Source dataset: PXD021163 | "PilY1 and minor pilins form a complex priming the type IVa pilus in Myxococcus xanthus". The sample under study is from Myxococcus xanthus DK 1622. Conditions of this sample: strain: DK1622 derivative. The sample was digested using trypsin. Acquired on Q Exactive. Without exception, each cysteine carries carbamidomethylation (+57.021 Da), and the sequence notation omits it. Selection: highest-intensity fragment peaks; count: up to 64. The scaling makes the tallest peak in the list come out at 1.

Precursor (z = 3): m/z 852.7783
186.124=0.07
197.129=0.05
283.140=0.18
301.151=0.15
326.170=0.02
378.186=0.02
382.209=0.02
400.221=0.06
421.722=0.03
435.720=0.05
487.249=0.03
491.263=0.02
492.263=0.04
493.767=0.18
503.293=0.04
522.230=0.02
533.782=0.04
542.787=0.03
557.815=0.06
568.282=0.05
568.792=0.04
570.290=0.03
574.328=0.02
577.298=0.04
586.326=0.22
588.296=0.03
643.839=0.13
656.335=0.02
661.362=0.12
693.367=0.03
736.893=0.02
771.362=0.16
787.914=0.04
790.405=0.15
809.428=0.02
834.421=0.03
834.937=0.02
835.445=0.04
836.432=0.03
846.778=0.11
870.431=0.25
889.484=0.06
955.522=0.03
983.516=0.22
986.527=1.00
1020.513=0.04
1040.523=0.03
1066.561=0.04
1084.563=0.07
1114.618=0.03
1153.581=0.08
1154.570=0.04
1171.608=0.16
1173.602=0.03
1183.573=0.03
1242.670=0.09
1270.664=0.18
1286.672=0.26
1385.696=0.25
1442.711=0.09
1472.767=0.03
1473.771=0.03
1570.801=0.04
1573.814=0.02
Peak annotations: 986.53 (y10) | 1286.67 (y13) | 870.43 (b8) | 1385.70 (b13) | 586.33 (y12^2) | 983.52 (b9) | 1270.66 (b12) | 493.77 (y10^2) | 771.36 (b7) | 1171.61 (b11) | 790.41 (y8) | 301.15 (int N[+0.9840]GK) | 643.84 (y13^2) | 661.36 (y7) | 846.78 (precursor-H2O^3) | 1442.71 (b14) | 1242.67 (a12) | 1153.58 (b11-H2O) | 186.12 (y3-H2O^2) | 1084.56 (b10) | 557.82 (y11^2) | 889.48 (y9) | 400.22 (int VN[+0.9840]GK) | 197.13 (int PV) | 435.72 (b8^2) | 1154.57 (b11-NH3) | 503.29 (y5) | 835.45 (y17-NH3^2) | 533.78 (b10-H2O^2) | 492.26 (b9^2) | 1066.56 (b10-H2O) | 577.30 (b11-H2O^2) | 1570.80 (b15) | 542.79 (b10^2) | 955.52 (a9) | 693.37 (y14^2) | 1473.77 (y15 isotope) | 1114.62 (y11) | 1472.77 (y15) | 656.34 (b6) | 574.33 (y6) | 1573.81 (y16) | 736.89 (y15^2) | 326.17 (int PVE)
What it could be:
1) AGLREEDVITSVN[+0.9840]GKPVESAGGLTR (confident, 99%)
Modified residues: deamidation on N13; Molecular formula: C107H182N32O40; Precursor mass error: -2.4 ppm; Share of listed intensity explained: 87%; Observed mass: 2555.313 Da